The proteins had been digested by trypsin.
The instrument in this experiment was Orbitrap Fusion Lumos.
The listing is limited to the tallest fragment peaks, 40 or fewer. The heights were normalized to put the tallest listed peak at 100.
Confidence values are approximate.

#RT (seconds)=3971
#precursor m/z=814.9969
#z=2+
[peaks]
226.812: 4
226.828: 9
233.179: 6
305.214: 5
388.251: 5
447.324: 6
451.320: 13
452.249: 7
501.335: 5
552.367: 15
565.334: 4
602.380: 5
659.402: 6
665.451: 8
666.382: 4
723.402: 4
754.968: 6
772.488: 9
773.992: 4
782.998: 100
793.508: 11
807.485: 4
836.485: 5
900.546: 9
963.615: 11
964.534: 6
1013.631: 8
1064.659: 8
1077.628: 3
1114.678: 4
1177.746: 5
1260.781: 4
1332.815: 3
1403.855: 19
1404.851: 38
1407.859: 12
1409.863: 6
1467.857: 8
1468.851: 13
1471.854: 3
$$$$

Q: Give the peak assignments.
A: y1 at 451.320 | y2 at 552.367 | y3 at 665.451 | y4 at 793.508 | y6 at 963.615 | y7 at 1064.659 | y8 at 1177.746 | b1 at 452.249 | b2 at 565.334 | b3 at 666.382 | b4 at 723.402 | b5 at 836.485 | b7 at 1077.628 | y4-H2O 2+ at 388.251 | b2-CH4SO at 501.335 | b3-CH4SO at 602.380 | b4-CH4SO at 659.402 | b5-CH4SO at 772.488 | b6-CH4SO at 900.546 | b7-CH4SO at 1013.631 | b8-CH4SO at 1114.678 | precursor-CH4SO 2+ at 782.998 | whole tag at 305.214

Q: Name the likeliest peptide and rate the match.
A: [TMTpro]-M[Oxidation]ITGIQITK[TMTpro]
Match probability: 99%